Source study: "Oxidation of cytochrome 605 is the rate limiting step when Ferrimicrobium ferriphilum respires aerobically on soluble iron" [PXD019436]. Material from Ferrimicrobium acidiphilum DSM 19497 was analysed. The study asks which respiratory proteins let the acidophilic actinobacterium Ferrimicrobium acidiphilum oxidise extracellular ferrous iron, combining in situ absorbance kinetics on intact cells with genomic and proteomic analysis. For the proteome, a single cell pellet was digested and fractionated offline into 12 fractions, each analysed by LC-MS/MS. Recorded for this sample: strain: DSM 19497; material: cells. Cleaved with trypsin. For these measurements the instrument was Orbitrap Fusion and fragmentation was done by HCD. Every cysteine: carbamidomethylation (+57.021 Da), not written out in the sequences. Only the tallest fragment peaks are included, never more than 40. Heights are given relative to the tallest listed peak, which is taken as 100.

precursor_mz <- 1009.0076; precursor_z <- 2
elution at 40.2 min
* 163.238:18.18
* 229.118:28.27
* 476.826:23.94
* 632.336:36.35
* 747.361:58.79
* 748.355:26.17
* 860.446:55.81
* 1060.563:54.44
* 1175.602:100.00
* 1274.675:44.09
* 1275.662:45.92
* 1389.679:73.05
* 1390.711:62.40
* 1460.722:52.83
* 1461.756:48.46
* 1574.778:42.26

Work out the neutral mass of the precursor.
Result 2016.001 Da; calc: (m/z − 1.00728) × 2.

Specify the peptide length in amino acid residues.
18 amino acid residues.

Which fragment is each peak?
{"632.336": "y5", "747.361": "y6", "860.446": "y7", "1060.563": "y9", "1175.602": "y10", "1389.679": "y12", "1460.722": "y13", "1574.778": "y14", "229.118": "b2"}

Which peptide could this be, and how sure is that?
VELTNADVDTVIDSIREQ
Estimated confidence: very high, 99%

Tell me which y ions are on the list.
y5, y6, y7, y9, y10, y12, y13 and y14.

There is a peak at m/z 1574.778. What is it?
The ion y14 gives the peak at m/z 1574.778; it corresponds to the last 14 residues (NADVDTVIDSIREQ), charge 1+.

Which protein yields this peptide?
Trigger factor (tig, A0A0D8FY46), residues 132 to 149.

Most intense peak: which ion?
That peak, m/z 1175.602, is y10: the last 10 residues (DTVIDSIREQ), charge 1+.